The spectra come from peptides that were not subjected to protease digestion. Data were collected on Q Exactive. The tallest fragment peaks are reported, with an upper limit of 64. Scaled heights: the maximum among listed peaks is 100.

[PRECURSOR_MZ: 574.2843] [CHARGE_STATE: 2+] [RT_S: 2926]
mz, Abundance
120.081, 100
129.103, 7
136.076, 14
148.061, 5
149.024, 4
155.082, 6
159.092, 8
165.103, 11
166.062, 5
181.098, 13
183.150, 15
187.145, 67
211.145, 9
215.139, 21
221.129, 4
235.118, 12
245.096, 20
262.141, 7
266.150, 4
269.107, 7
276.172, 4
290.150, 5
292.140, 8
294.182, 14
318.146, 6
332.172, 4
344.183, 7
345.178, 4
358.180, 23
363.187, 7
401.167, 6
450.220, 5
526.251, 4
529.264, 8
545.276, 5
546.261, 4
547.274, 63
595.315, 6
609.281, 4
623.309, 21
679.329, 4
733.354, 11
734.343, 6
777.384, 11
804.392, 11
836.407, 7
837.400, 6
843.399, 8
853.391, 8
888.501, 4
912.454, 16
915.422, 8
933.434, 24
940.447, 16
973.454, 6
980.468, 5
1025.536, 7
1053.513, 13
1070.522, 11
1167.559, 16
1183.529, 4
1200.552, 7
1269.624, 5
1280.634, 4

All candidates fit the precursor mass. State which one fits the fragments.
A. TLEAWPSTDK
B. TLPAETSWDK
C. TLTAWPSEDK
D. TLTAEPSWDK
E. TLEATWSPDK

TLEAWPSTDK, labeled A. The counts of b and y ions that match are 9 for A, 3 for B, 3 for C, 3 for D and 6 for E.

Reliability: 99%
Peak assignments:
ion	m/z
a2	187.145
y5	547.274
y8	933.434
b2	215.139
y7	804.392
y6	733.354
immonium W	159.092
y8-H2O	915.422
y5-H2O	529.264
y3	363.187
y1-H2O	129.103
y2	262.141
b3	344.183
internal PSTD	401.167
y4	450.220
y3-H2O	345.178